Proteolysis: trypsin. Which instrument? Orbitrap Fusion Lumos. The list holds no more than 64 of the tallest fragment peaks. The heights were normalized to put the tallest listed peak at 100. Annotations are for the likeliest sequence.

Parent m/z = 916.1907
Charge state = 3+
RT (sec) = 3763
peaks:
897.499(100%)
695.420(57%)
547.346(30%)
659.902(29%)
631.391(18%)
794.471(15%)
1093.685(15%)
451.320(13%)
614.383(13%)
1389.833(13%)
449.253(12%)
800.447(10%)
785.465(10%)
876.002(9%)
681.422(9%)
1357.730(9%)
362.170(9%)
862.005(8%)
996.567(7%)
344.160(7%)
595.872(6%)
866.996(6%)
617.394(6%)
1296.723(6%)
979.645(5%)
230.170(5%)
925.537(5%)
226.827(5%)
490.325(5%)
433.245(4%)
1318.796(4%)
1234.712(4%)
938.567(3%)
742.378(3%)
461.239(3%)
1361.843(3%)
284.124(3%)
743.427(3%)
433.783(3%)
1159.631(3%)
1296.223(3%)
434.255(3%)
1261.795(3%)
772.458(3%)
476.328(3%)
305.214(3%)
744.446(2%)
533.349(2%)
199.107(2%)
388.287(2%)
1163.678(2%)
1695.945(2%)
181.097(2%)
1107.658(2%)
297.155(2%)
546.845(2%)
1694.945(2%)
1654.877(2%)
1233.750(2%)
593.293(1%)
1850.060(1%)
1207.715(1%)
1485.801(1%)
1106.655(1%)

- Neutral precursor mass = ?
  From (m/z − 1.00728) × 3 we get 2745.550 Da.

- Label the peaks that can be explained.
  181.097 -> internal-PT-H2O | 199.107 -> internal-PT | 284.124 -> internal-PGE | 297.155 -> internal-PAGA | 305.214 -> cleaved tag | 344.160 -> internal-PTY-H2O | 362.170 -> internal-PTY | 433.783 -> b2++ | 434.255 -> b1 | 449.253 -> y5++ | 451.320 -> y1 | 461.239 -> internal-PTYV | 490.325 -> b3++ | 547.346 -> b4++ | 595.872 -> b5++ | 614.383 -> y2 | 631.391 -> b6++ | 659.902 -> b7++ | 695.420 -> b8++ | 743.427 -> y3 | 785.465 -> b10-H2O++ | 794.471 -> b10++ | 800.447 -> y4 | 866.996 -> b11-H2O++ | 876.002 -> b11++ | 897.499 -> y5 | 925.537 -> b12++ | 979.645 -> b3 | 996.567 -> y6 | 1093.685 -> b4 | 1159.631 -> y7 | 1318.796 -> b7 | 1357.730 -> y9 | 1361.843 -> a8 | 1389.833 -> b8 | 1485.801 -> y11 | 1850.060 -> b12

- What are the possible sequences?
  - (tmtpro)-EK(tmtpro)INPAGAPTYVPGEYK(tmtpro) [very high]

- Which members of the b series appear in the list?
  b1, b2, b3, b4, b5, b6, b7, b8, b10, b11 and b12.

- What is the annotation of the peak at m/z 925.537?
  For m/z 925.537, the assignment is b12++: the first 12 residues (EKINPAGAPTYV), charge 2+.